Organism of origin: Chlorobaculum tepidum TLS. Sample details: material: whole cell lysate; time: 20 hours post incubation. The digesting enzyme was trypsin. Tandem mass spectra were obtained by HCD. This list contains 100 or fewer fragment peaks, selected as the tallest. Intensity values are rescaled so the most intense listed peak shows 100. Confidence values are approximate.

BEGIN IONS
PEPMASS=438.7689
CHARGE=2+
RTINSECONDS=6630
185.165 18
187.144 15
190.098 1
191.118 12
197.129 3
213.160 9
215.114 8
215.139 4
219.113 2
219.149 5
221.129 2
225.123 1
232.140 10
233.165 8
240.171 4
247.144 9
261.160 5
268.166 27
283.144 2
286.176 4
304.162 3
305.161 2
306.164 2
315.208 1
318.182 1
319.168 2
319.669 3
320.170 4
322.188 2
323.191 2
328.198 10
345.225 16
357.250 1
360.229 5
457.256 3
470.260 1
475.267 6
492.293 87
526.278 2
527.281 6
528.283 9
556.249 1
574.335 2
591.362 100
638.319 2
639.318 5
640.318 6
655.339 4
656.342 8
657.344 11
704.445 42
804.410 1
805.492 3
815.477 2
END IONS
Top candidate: ATIVFLGR (99%)
PTMs: none
Theoretical neutral mass: 875.5229 Da
Precursor error: +0.4 ppm
Intensity explained: 79%
Bond coverage: 6 of 7
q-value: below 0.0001
From protein: Translation initiation factor IF-3 (infC, Q8KAM9)
Protein positions: 128-135
Precursor neutral mass: 875.523 Da
Labelled peaks: 185.17 int. IV-CO | 187.14 int. TI-CO | 197.13 int. TI-H2O | 213.16 int. IV | 215.11 y2-NH3 | 215.14 int. TI | 219.15 int. VF-CO | 232.14 y2 | 233.17 int. FL-CO | 247.14 int. VF | 261.16 int. FL | 268.17 b3-H2O | 286.18 b3 | 318.18 int. FLG | 328.20 y3-NH3 | 345.23 y3 | 360.23 int. IVF | 475.27 y4-NH3 | 492.29 y4 | 574.34 y5-NH3 | 591.36 y5 | 704.45 y6 | 805.49 y7